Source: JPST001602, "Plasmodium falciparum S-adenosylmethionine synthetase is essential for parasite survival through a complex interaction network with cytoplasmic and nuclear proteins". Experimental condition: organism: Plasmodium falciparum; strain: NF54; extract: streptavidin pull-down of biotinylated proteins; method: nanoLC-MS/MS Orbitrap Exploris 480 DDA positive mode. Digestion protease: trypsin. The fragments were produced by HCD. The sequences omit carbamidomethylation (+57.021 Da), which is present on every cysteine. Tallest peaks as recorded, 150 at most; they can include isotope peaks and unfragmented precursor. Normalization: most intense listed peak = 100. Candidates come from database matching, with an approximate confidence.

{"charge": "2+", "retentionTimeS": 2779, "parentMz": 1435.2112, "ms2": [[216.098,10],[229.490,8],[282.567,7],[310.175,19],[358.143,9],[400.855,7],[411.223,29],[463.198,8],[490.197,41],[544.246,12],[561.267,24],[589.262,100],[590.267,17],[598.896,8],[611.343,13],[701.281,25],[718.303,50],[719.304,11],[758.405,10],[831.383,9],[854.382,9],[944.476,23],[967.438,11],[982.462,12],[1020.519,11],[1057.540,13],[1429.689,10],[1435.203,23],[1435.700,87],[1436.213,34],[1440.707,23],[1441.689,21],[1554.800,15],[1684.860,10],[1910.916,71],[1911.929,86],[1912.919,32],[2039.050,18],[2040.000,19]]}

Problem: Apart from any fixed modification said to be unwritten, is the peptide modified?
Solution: Yes. Modification list: cyclisation to pyroglutamate on the N-terminus.

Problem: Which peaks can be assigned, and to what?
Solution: 310.175 = y2 +YK, 411.223 = y3 +T, 611.343 = y5 +SI, 758.405 = y6 +F, 944.476 = y8 +GE, 1057.540 = y9 +L, 1440.707 = y12 +GYY, 1684.860 = y14 +MI, 1910.916 = y16 +PE, 2039.050 = y17 +K, 490.197 = b4, 589.262 = b5 +V, 718.303 = b6 +E, 831.383 = b7 +I, 1429.689 = b12, 358.143 = b3-H2O, 701.281 = b6-NH3, 561.267 = a5, 1435.203 = p++, 216.098 = internal TN, 590.267 = b5 isotope, 719.304 = b6 isotope, 1911.929 = y16 isotope, 1912.919 = y16 2nd isotope

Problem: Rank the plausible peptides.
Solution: (-17.03)-QYTNVEIKPEMIGYYLGEFSITYK [99%]

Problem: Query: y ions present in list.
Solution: y2, y3, y5, y6, y8, y9, y12, y14, y16 and y17.

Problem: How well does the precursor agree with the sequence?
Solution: The calculated m/z comes out at 1435.2039, for an error of +5.1 ppm.

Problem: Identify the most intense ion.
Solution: The identity of the m/z 589.262 peak is b5: the first 5 residues (QYTNV), charge 1+.